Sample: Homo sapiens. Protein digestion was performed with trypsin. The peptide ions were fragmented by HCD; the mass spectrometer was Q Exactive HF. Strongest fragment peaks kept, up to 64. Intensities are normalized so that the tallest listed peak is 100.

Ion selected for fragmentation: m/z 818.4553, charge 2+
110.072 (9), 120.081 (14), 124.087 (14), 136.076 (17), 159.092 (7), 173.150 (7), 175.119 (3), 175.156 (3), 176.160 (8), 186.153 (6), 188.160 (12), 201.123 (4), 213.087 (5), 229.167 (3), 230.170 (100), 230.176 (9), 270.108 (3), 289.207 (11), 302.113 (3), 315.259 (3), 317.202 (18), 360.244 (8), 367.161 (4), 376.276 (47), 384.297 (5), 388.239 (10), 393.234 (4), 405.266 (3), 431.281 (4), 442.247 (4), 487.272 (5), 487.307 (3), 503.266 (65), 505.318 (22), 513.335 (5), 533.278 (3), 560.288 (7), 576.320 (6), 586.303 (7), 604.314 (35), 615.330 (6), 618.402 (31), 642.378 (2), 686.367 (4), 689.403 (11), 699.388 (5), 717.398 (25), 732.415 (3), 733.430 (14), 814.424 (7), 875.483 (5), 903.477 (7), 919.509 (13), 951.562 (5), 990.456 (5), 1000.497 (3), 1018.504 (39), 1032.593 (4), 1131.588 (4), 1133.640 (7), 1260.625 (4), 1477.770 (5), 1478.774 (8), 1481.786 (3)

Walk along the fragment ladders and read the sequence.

The precursor at m/z 818.4553, charge 2+, has a neutral mass of 1634.896 Da.

y ladder as read from the C-terminus, with water plus a proton (19.018) as the base:
y1 376.276: +357.258 = K(+229.16)
y2 505.318: +129.042 = maybe E
y3 618.402: +113.084 = L/I
y4 733.430: +115.028 = D
y5 919.509: +186.079 = W
y6 1032.593: +113.084 = L/I
y7 1133.640: +101.047 = T
From: last y ion; to: whole peptide (MH+); difference: 502.26 = a gap that may be C(+57.02) + L/I, or S + W, after taking off the terminal +229.16 (this step gives no order)

Stepping through the b ions from the N-terminus, beginning from a proton (1.007):
b1 317.202: +316.195 = S with the terminal +229.16
b2 388.239: +71.037 = A
b3 503.266: +115.027 = D
b4 604.314: +101.048 = T
b5 717.398: +113.084 = L/I
b6 903.477: +186.079 = W
b7 1018.504: +115.027 = D
b8 1131.588: +113.084 = L/I
b9 1260.625: +129.037 = maybe E
Difference between MH+ less water and the last b ion: 357.27 = K(+229.16)

These singly charged ions give only part of the sequence: (+229.16)-SADTLWDL[gap 129.037]K(+229.16). Each L may be isoleucine.

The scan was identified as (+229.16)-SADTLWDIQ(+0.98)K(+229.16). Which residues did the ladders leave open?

Q(+0.98) weighs 129.043, for the gap of 129.037.
Total: 1634.892 Da calculated, 1634.896 Da from the precursor.

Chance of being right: 99%
Peak assignments: 159.092 imm W, 230.170 whole tag, 289.207 a1, 302.113 int(WD), 317.202 b1, 360.244 a2, 376.276 y1, 388.239 b2, 487.307 y2-H2O, 503.266 b3, 505.318 y2, 576.320 a4, 586.303 b4-H2O, 604.314 b4, 618.402 y3, 689.403 a5, 699.388 b5-H2O, 717.398 b5, 733.430 y4, 875.483 a6, 903.477 b6, 919.509 y5, 1000.497 b7-H2O, 1018.504 b7, 1032.593 y6, 1131.588 b8, 1133.640 y7, 1260.625 b9